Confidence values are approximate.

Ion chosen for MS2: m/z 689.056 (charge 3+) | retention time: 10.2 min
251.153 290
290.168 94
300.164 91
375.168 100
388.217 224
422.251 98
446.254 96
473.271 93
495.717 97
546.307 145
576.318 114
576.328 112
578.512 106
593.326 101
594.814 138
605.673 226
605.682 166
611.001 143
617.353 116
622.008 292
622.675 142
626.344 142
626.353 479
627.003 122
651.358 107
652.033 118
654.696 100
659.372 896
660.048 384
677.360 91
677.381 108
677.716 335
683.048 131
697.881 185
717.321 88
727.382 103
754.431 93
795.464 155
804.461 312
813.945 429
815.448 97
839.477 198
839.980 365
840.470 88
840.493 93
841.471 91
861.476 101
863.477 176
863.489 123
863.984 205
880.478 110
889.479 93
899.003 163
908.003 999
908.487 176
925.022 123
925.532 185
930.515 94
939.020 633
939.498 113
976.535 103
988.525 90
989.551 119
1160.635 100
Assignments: y9+ at 861.476 | y13+ at 1160.635 | y15++ +PH at 697.881 | y16++ +I at 754.431 | y18++ +AV at 839.477 | y19++ +H at 908.003 | y19+++ at 605.673 | y20++ +H at 976.535 | y20+++ at 651.358 | b2+ +LH at 251.153 | b3+ +H at 388.217 | b18++ at 889.479 | b19++ +V at 939.020 | y19-H2O++ at 899.003 | b18-H2O++ at 880.478 | b19-NH3++ at 930.515 | p-H2O+++ at 683.048 | y18++ isotope at 839.980
Interpretation: LHHAVIPHGKGGRSSVSGVVA (90%)
Modifications: none | Chemical formula: C90H149N31O25 | Calculated mass: 2064.1341 Da | Cleavages seen: 9 of 20 | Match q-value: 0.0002 | Protein's organism: Mus musculus | Stretches of unproven order: A4-V5, P7-H8, G9-G12, R13-G18, V20-A21

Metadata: The sample comes from Mus musculus. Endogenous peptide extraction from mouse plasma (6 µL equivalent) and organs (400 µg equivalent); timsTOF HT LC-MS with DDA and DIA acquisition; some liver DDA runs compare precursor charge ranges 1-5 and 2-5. Experimental condition: material: liver; extract: endogenous peptide extract. Note that the peptides were measured with no protease digestion. These spectra were measured on timsTOF HT.